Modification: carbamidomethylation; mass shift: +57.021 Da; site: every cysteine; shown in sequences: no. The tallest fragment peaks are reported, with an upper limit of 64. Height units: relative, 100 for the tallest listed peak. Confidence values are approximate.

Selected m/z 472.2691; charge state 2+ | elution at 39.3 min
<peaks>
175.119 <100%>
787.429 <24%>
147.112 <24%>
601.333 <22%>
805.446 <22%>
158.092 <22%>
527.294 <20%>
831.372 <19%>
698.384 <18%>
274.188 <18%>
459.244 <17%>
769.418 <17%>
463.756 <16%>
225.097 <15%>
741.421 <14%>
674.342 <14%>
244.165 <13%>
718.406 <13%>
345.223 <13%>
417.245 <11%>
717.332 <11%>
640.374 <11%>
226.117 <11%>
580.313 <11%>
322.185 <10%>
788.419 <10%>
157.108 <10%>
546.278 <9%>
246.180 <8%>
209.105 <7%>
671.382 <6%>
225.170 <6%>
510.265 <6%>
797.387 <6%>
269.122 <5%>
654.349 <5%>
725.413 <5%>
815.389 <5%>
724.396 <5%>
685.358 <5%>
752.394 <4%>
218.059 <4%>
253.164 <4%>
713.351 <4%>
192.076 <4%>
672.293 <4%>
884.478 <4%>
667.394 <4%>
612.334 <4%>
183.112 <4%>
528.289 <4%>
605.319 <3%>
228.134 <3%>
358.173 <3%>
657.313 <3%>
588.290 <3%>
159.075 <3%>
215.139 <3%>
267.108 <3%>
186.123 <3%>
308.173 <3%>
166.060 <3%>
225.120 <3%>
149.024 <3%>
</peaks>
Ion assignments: {"y1": 175.119, "y3": 417.245, "y4": 546.278, "y5": 674.342, "y6": 787.429, "b4": 527.294, "b5": 640.374, "b6": 769.418, "y1-H2O": 157.108, "y1-NH3": 158.092, "y5-NH3": 657.313, "b2-NH3": 253.164, "b4-NH3": 510.265, "b6-NH3": 752.394, "a6": 741.421, "prec-NH3^2+": 463.756}
Top candidate: RLQELER
Certainty: less likely
Not ruled out: RLQEIER [less likely]; RIQELER [less likely]
Leucine and isoleucine cannot be told apart here.

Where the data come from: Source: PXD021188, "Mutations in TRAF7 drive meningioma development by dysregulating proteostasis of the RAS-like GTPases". Species: Homo sapiens. The peptides come from proteins digested with trypsin. The mass spectrometer used for acquisition was Q Exactive HF.